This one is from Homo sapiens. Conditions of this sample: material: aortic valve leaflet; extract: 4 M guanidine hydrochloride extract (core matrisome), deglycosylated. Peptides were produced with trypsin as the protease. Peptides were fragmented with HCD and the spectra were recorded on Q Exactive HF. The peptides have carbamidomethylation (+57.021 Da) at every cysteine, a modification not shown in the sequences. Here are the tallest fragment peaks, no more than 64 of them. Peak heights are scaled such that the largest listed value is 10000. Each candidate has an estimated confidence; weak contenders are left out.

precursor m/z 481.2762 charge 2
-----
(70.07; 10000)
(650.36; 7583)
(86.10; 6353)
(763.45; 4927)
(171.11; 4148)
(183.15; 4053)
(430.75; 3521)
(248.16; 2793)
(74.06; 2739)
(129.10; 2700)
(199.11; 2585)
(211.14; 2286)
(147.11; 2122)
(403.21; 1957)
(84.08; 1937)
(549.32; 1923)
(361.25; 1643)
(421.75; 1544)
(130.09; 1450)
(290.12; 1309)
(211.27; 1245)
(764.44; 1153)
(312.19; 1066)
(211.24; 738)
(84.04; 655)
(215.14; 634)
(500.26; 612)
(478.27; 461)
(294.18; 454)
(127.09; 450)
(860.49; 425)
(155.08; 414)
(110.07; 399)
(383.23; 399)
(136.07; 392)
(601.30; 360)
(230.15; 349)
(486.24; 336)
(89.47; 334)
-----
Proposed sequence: LPMASTITK - very likely, 90%
Mods: none; Precursor mass error: +6.7 ppm; Bond coverage: 6 of 8; Protein match: Dynein regulatory complex protein 9 (IQCG, Q9H095); Position in protein: 109-117; Organism: Homo sapiens
Fragment matches:
70.07,imm. P
74.06,imm. T
84.08,imm. K-NH3
86.10,imm. L/I
129.10,y1-H2O
130.09,y1-NH3
147.11,y1
183.15,a2
211.14,b2
215.14,int TI
230.15,y2-H2O
248.16,y2
361.25,y3
500.26,b5
549.32,y5
601.30,b6